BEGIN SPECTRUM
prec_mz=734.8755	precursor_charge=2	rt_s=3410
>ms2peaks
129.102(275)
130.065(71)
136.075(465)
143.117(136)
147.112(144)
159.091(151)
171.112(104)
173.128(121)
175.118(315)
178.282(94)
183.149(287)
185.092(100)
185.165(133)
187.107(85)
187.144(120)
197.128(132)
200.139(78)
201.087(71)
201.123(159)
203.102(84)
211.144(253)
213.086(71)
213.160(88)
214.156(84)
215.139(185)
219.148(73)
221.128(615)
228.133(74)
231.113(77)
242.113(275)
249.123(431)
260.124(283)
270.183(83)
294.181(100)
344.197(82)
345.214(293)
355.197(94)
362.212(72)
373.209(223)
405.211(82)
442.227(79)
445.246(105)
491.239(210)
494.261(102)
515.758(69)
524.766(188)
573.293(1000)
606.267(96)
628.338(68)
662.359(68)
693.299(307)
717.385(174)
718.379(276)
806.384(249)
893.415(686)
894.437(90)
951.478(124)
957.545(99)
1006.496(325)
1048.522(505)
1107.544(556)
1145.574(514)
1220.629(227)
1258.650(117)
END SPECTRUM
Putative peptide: TFLTLSLSDMANR (prob. 0.99)
Modified residues: none; Molecular formula: C63H105N17O21S; Calculated monoisotopic mass: 1467.7392 Da; Precursor error: -1.8 ppm; Intensity explained: 34%; Neutral mass: 1467.736 Da
Annotation: y1 (175.118), a2 (221.128), b2-H2O (231.113), b2 (249.123), b3-H2O (344.197), b3 (362.212), b4-H2O (445.246), y4 (491.239), y5 (606.267), y6 (693.299), y7 (806.384), y8 (893.415), y9 (1006.496), y10 (1107.544), y11 (1220.629)

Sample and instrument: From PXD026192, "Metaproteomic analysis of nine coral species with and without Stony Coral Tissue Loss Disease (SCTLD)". Experimental condition: organism: Dichocoenia stokesii; material: coral nubbin (tissue with skeleton). Digest: trypsin. Tandem mass spectra were obtained on Orbitrap Fusion Lumos.